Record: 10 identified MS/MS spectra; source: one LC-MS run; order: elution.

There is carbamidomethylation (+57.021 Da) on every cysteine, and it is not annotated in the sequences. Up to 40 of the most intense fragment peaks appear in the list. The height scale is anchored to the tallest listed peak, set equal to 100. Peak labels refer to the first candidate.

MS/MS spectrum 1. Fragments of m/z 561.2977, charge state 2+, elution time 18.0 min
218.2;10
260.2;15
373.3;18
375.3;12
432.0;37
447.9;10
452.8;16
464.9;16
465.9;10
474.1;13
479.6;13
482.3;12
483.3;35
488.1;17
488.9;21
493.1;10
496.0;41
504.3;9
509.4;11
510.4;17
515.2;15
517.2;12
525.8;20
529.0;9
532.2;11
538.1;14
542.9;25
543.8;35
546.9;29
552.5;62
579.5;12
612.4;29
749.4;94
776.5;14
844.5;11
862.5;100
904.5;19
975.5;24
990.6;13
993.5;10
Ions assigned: {"218.2": "y2 +AK", "483.3": "y4 +HQ", "612.4": "y5 +E", "749.4": "y6 +H", "375.3": "y6 2+", "862.5": "y7 +L", "432.0": "y7 2+", "990.6": "y8 +K", "496.0": "y8 2+", "260.2": "b2 +MK", "373.3": "b3 +L", "510.4": "b4 +H", "776.5": "b6 +EH", "904.5": "b7 +Q", "452.8": "b7 2+", "975.5": "b8 +A", "844.5": "y7-H2O", "482.3": "a4", "552.5": "precursor-H2O 2+"}
Proposed peptide: MKLHEHQAK
Match probability: 0.99
Molecular formula: C48H80N16O13S

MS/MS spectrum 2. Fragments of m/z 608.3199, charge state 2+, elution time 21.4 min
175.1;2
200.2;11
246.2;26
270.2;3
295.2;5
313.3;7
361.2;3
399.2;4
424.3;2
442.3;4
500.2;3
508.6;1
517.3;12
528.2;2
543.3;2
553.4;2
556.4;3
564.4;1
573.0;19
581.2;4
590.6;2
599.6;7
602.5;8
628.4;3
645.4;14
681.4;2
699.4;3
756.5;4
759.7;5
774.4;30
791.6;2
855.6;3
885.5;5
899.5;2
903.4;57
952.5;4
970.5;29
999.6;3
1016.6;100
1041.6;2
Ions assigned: {"517.3": "y4", "774.4": "y6 +KE", "903.4": "y7 +E", "1016.6": "y8 +L", "573.0": "y9 2+ +Q", "200.2": "b2 +AQ", "313.3": "b3 +L", "442.3": "b4 +E", "699.4": "b6 +KE", "1041.6": "b9 +IND", "628.4": "y5-H2O", "756.5": "y6-H2O", "885.5": "y7-H2O", "999.6": "y8-NH3", "295.2": "b3-H2O", "681.4": "b6-H2O", "599.6": "precursor-H2O 2+"}
Proposed peptide: AQLEKEINDR
Match probability: 0.98
Molecular formula: C50H86N16O19

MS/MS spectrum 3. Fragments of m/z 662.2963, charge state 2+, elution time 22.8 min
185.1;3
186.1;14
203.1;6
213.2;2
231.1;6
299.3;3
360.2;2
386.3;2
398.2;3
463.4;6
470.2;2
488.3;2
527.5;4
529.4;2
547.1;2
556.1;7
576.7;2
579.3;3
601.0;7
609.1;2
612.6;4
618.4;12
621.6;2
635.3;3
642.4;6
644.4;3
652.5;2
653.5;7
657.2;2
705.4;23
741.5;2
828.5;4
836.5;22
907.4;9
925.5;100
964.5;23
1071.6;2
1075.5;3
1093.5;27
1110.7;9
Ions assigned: {"618.4": "y6", "705.4": "y7 +S", "836.5": "y8 +M", "907.4": "y9 +A", "964.5": "y10 +G", "1093.5": "y11 +E", "231.1": "b2 +TE", "360.2": "b3 +E", "488.3": "b5 +GA", "1075.5": "y11-H2O", "213.2": "b2-H2O", "470.2": "b5-H2O", "203.1": "a2", "653.5": "precursor-H2O 2+"}
Proposed peptide: TEEGAMSGSEAVR
Match probability: 0.99
Molecular formula: C51H86N16O23S

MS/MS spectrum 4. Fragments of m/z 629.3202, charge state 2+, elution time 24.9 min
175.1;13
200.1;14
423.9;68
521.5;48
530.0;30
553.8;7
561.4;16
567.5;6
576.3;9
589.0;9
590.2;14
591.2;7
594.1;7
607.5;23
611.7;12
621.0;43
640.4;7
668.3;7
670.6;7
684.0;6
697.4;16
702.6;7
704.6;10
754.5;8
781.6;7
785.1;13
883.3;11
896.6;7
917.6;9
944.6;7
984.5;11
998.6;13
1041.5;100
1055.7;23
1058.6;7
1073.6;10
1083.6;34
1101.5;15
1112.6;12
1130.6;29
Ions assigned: {"175.1": "y1 +R", "561.4": "y4 +WTV", "423.9": "y6 2+ +RE", "1058.6": "y8 +PD", "530.0": "y8 2+", "200.1": "b2 +AQ", "697.4": "b6", "883.3": "b7 +W", "984.5": "b8 +T", "1083.6": "b9 +V", "944.6": "y7-NH3", "1041.5": "y8-NH3"}
Proposed peptide: AQPDREWTVR
Match probability: 0.99
Molecular formula: C54H84N18O17

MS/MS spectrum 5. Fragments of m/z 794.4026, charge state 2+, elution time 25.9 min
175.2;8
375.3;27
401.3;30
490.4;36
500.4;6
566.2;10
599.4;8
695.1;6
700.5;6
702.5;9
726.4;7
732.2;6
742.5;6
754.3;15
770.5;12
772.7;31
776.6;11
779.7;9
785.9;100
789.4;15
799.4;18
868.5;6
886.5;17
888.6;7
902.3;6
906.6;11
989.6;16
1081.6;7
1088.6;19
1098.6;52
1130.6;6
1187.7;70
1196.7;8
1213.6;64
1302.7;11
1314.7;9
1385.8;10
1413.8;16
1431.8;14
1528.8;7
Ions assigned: {"175.2": "y1 +R", "375.3": "y3 +TV", "490.4": "y4 +D", "702.5": "y6 +PD", "789.4": "y7 +S", "888.6": "y8 +V", "989.6": "y9 +T", "1088.6": "y10 +V", "1187.7": "y11 +V", "1302.7": "y12 +D", "1431.8": "y13 +E", "401.3": "b3 +RED", "500.4": "b4 +V", "599.4": "b5 +V", "700.5": "b6 +T", "799.4": "b7 +V", "886.5": "b8 +S", "1098.6": "b10 +PD", "1213.6": "b11 +D", "1314.7": "b12 +T", "1413.8": "b13 +V", "868.5": "b8-H2O", "1081.6": "b10-NH3", "1196.7": "b11-NH3", "1385.8": "a13", "785.9": "precursor-H2O 2+"}
Proposed peptide: REDVVTVSPDDTVR
Match probability: 0.99
Molecular formula: C65H110N20O26

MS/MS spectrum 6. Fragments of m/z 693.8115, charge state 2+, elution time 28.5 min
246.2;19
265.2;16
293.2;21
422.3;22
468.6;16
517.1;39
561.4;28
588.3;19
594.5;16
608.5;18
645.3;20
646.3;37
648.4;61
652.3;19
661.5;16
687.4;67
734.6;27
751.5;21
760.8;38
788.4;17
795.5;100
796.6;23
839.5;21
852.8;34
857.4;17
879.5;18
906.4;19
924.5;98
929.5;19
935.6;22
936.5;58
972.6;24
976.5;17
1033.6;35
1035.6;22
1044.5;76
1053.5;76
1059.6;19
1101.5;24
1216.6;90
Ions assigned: {"246.2": "y2 +AR", "561.4": "y5 +AED", "648.4": "y6 +S", "795.5": "y7 +F", "924.5": "y8 +E", "1053.5": "y9 +E", "1216.6": "y10 +Y", "906.4": "y8-H2O", "879.5": "b8-H2O", "796.6": "y7 isotope"}
Proposed peptide: AVYEEFSAEDAR
Match probability: 0.99
Molecular formula: C60H87N15O23

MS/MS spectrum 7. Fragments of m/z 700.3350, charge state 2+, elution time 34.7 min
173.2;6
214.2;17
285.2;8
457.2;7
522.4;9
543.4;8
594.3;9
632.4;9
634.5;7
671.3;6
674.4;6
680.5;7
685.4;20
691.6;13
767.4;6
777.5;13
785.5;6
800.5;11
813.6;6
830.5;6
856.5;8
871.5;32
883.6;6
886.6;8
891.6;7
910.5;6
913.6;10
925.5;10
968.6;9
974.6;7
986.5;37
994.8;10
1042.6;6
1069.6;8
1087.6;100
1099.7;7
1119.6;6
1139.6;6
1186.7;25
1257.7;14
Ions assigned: {"522.4": "y4", "685.4": "y5 +Y", "871.5": "y6 +W", "986.5": "y7 +D", "1087.6": "y8 +T", "1186.7": "y9 +V", "594.3": "y9 2+", "1257.7": "y10 +A", "214.2": "b3 +AAA", "968.6": "y7-H2O", "1069.6": "y8-H2O", "285.2": "a4", "691.6": "precursor-H2O 2+"}
Proposed peptide: AAAVTDWYAFER
Match probability: 0.99
Molecular formula: C65H90N16O19

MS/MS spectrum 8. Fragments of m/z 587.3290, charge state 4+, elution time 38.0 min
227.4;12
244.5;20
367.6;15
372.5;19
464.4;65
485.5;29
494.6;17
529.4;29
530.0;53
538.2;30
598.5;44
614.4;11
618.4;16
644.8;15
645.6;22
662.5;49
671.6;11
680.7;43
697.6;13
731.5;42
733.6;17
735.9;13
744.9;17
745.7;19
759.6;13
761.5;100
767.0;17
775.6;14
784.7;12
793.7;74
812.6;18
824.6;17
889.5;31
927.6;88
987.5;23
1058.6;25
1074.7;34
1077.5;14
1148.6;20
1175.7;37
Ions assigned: {"598.5": "y5", "697.6": "y6 +V", "812.6": "y7 +D", "927.6": "y8 +D", "464.4": "y8 2+", "1074.7": "y9 +F", "538.2": "y9 2+", "1175.7": "y10 +T", "644.8": "y11 2+ +L", "680.7": "y12 2+ +A", "744.9": "y13 2+ +E", "793.7": "y14 2+ +P", "662.5": "b6", "761.5": "b7 +V", "987.5": "b9 +PE", "494.6": "b9 2+", "1058.6": "b10 +A", "530.0": "b10 2+", "671.6": "y12-H2O 2+", "735.9": "y13-H2O 2+", "784.7": "y14-H2O 2+", "372.5": "y3 or b7-H2O 2+", "485.5": "y4 or b9-H2O 2+", "529.4": "b5-H2O or y14 3+"}
Proposed peptide: FSAKLDVPEALTFDDVLLKPK
Match probability: 0.99
Molecular formula: C110H176N24O32

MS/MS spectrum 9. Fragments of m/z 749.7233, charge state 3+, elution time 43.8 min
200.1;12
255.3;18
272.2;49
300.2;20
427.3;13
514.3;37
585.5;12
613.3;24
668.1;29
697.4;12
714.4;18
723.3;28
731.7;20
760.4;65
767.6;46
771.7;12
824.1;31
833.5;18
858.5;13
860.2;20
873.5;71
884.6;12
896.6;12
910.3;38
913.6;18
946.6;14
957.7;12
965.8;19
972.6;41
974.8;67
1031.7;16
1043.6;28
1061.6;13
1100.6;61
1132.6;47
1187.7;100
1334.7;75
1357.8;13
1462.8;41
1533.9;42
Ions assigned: {"427.3": "y3 +HDR", "514.3": "y4 +S", "613.3": "y5 +V", "760.4": "y6 +F", "873.5": "y7 +L", "972.6": "y8 +V", "1043.6": "y9 +A", "1100.6": "y10 +G", "1187.7": "y11 +S", "1334.7": "y12 +F", "668.1": "y12 2+", "1462.8": "y13 +Q", "731.7": "y13 2+", "1533.9": "y14 +A", "767.6": "y14 2+", "824.1": "y15 2+ +L", "910.3": "y17 2+ +TA", "974.8": "y18 2+ +E", "300.2": "b2 +WL", "714.4": "b6", "913.6": "b8 +AQ", "585.5": "y11-H2O 2+", "965.8": "y18-H2O 2+", "697.4": "b6-NH3", "896.6": "b8-NH3", "1357.8": "b13-NH3", "858.5": "b16-H2O 2+", "272.2": "a2"}
Proposed peptide: WLETALAQFSGAVLFVSHDR
Match probability: 0.99
Molecular formula: C104H155N27O29

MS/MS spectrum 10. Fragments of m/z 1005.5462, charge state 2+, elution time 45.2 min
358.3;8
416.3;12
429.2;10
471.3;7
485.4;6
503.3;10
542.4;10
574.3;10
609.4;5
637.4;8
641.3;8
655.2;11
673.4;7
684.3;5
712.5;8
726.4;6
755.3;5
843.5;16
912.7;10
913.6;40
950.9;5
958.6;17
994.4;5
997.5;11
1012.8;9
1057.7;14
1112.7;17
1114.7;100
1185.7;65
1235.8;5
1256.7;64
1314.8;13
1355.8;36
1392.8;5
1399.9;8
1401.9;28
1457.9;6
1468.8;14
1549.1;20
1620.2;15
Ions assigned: {"416.3": "y4", "503.3": "y5 +S", "574.3": "y6 +A", "673.4": "y7 +V", "843.5": "y9 +AV", "958.6": "y10 +D", "1057.7": "y11 +V", "1114.7": "y12 +G", "1185.7": "y13 +A", "1256.7": "y14 +A", "1355.8": "y15 +V", "1468.8": "y16 +L", "913.6": "y19 2+ +IDE", "542.4": "b5", "485.4": "y5-H2O", "637.4": "b6-H2O"}
Proposed peptide: ALIDELVAAGVDAVVASPGSR
Match probability: 0.99
Molecular formula: C87H148N24O30

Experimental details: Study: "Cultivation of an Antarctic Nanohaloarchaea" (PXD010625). Sample conditions: run type: fraction series; organism: Candidatus Nanohaloarchaeum antarcticus with Halorubrum lacusprofundi (enrichment co-culture); material: cells (whole cell protein extract); extract: SDS-PAGE gel slice, in-gel trypsin digest; fraction: gel slice 52-95 kDa. Protease: trypsin. Run on Orbitrap Fusion Lumos. MS2 resolution: low (0.5 m/z tolerance).